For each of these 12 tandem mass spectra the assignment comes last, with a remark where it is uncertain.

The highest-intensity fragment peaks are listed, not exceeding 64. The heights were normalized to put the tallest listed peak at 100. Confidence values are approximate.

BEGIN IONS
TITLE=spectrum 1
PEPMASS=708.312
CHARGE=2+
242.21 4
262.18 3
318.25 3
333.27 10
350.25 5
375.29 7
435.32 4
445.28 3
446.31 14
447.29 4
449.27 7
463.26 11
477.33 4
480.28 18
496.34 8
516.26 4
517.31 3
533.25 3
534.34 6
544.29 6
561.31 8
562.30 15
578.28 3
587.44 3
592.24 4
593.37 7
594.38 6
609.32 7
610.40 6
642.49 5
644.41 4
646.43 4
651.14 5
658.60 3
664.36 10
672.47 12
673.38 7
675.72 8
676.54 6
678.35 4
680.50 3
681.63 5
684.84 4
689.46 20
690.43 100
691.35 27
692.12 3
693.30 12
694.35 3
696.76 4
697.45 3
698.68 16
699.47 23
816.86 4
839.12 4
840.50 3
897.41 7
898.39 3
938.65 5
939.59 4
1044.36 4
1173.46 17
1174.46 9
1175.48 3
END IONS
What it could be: no reliable match

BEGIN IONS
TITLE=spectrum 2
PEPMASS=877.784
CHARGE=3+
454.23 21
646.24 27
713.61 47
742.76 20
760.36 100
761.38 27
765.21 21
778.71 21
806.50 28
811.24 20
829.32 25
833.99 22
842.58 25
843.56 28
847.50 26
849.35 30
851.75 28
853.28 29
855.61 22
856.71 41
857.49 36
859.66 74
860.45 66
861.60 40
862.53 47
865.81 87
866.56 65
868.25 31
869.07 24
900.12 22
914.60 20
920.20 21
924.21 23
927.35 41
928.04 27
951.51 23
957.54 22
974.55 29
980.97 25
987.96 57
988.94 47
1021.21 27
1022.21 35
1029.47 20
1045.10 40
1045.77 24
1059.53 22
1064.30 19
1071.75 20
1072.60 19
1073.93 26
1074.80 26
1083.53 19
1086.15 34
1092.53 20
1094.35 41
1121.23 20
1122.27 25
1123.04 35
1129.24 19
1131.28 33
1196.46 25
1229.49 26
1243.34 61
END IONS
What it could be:
1. EAGLTDELASILTELTTLNNAENAK: 0.90
Identified fragments:
* 454.23 = b5-18
* 646.24 = y6
* 713.61 = b14-18^2+
* 760.36 = y7
* 761.38 = y7 13C
* 829.32 = b8 or b16^2+
* 866.56 = y16^2+
* 957.54 = y9-17
* 974.55 = y9
* 1086.15 = b21^2+
* 1131.28 = y21^2+
* 1243.34 = b24^2+

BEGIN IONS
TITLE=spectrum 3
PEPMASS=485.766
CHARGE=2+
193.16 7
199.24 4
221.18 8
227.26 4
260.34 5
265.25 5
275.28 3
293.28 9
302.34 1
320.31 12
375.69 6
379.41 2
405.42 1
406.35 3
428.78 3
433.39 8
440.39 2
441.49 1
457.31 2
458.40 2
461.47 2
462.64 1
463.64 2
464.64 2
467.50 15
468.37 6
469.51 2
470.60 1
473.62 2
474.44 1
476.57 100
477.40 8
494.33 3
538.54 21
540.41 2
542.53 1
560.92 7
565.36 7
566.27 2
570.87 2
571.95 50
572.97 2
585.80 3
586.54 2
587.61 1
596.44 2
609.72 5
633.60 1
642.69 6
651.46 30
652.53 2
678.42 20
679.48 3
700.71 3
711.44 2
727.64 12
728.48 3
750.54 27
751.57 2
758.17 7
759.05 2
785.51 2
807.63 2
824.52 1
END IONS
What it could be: unknown

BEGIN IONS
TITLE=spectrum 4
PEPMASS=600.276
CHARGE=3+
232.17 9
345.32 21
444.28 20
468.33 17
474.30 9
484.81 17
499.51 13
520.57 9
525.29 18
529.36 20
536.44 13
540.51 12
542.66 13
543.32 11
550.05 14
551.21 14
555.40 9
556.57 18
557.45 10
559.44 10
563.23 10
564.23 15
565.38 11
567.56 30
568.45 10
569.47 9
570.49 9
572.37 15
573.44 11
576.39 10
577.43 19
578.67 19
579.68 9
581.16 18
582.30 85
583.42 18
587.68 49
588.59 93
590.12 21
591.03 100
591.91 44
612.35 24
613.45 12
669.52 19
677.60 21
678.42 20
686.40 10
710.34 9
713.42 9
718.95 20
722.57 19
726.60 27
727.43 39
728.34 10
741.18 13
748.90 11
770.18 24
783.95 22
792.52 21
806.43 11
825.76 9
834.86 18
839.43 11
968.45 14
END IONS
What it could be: unknown

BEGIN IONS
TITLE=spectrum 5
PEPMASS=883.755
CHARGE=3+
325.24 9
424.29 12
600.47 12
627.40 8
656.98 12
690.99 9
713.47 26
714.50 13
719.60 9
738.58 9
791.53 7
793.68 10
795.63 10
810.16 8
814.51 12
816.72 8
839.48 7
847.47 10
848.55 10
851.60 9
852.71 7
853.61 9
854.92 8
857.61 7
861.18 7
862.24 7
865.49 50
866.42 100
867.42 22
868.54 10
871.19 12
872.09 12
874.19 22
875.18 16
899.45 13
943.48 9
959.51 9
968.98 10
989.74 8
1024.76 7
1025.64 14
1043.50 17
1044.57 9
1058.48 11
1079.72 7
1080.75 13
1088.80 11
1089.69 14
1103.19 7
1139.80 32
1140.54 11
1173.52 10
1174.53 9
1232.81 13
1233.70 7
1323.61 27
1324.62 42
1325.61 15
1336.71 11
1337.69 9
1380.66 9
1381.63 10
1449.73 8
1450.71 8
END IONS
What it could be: unassigned

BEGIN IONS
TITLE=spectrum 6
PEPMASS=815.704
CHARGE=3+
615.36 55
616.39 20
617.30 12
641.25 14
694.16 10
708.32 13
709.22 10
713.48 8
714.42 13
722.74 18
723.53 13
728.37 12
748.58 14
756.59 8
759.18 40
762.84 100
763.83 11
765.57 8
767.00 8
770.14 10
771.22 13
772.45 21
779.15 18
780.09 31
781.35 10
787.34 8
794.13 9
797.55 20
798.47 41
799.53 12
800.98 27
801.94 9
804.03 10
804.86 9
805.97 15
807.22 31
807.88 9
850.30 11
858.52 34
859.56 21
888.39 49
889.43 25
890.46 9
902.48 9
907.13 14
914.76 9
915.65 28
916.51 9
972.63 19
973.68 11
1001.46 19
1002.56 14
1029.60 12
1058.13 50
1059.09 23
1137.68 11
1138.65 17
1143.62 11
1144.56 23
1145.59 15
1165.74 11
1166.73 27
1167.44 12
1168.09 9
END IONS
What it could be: no reliable match

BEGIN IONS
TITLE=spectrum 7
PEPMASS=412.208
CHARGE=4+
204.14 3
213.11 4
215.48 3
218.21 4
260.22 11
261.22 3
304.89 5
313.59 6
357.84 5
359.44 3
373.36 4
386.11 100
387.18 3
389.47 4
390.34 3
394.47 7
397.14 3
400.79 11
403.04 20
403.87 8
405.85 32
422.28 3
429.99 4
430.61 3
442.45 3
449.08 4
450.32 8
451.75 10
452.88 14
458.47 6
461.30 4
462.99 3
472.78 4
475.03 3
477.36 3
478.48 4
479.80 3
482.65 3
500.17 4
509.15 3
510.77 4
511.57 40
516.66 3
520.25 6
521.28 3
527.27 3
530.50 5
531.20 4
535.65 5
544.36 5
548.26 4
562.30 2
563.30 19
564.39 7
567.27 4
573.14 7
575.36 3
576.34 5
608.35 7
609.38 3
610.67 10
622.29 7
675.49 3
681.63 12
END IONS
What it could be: not identified

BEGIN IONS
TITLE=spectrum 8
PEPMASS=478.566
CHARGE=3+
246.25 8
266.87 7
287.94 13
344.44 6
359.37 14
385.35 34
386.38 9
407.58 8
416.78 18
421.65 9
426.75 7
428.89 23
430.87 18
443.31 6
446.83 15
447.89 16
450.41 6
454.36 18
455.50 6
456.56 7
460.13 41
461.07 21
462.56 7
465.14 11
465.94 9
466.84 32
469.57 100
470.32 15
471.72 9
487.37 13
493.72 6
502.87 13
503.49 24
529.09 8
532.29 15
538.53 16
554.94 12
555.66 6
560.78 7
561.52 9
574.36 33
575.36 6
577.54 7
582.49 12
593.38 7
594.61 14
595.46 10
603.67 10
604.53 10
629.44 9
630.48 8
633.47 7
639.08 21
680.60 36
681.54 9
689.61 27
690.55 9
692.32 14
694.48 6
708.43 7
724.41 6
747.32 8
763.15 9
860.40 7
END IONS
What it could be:
1. EDHMAYISQLAR: 0.90
Identified fragments:
* 246.25 = y2
* 287.94 = y5^2+
* 344.44 = y6^2+
* 359.37 = y3
* 430.87 = b7^2+
* 487.37 = y4
* 538.53 = b9^2+
* 574.36 = y5
* 575.36 = y5 13C
* 747.32 = b6
* 860.40 = b7

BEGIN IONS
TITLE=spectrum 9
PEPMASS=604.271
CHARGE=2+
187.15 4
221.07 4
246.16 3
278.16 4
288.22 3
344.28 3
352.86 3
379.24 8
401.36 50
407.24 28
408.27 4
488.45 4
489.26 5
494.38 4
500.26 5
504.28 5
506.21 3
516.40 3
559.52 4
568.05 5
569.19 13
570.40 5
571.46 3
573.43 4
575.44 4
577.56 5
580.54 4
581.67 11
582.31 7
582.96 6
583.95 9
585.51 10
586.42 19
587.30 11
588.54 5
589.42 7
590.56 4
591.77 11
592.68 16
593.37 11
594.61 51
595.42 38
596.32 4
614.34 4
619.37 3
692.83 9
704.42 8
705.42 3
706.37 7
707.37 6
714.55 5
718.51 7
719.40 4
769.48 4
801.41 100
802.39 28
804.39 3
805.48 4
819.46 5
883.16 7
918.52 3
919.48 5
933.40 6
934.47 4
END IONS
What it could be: no reliable match

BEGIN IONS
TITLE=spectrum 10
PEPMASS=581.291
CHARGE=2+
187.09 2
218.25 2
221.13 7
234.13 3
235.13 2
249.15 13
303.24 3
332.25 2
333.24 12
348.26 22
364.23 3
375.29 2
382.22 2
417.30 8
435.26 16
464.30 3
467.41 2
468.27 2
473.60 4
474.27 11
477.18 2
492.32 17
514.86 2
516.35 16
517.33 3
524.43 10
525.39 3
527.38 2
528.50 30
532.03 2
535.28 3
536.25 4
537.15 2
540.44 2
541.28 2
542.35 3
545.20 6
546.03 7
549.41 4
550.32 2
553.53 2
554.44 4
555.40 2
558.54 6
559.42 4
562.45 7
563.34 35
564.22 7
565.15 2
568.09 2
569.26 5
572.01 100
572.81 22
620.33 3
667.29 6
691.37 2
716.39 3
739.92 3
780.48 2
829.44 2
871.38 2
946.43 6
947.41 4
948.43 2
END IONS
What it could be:
1. ELERAETDAK: 0.25
Identified fragments:
* 218.25 = y2
* 333.24 = y3
* 417.30 = y4-17
* 528.50 = b4
* 563.34 = y5
* 564.22 = y5 13C
* 572.01 = parent-18^2+
* 829.44 = b7

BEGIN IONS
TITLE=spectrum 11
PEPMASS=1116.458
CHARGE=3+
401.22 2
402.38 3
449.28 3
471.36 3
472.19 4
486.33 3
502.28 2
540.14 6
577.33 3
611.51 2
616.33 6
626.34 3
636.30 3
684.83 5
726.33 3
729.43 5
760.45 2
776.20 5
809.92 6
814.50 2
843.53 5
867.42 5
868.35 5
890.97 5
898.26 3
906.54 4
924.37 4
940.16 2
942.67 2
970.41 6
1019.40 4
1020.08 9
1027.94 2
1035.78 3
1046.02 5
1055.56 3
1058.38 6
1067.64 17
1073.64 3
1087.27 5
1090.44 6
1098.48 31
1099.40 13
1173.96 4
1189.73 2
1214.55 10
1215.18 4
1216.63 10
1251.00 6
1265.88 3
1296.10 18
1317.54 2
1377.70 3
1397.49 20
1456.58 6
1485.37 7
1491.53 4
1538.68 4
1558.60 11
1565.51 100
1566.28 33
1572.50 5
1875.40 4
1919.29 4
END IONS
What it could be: no confident match

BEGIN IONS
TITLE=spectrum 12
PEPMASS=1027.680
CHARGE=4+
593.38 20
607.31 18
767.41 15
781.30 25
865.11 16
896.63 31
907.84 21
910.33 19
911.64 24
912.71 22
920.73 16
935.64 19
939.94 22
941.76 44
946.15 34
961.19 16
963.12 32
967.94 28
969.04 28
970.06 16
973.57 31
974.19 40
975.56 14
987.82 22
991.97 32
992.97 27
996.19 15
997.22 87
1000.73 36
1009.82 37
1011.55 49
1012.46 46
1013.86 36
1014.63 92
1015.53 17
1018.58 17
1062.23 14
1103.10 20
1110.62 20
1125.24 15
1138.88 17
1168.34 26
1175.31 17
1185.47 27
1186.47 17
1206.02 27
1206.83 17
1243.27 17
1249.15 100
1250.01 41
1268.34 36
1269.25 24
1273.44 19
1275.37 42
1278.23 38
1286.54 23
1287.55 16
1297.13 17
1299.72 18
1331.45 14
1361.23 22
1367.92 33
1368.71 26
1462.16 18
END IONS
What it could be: unknown

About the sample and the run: The sample is from Magallana gigas. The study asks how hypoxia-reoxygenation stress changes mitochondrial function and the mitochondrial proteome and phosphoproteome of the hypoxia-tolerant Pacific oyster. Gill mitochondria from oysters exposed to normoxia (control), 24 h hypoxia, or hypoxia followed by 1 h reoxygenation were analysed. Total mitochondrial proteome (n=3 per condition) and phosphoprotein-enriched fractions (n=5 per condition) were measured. The digesting enzyme was trypsin. Low-resolution MS/MS; allow 0.5 m/z on fragment masses.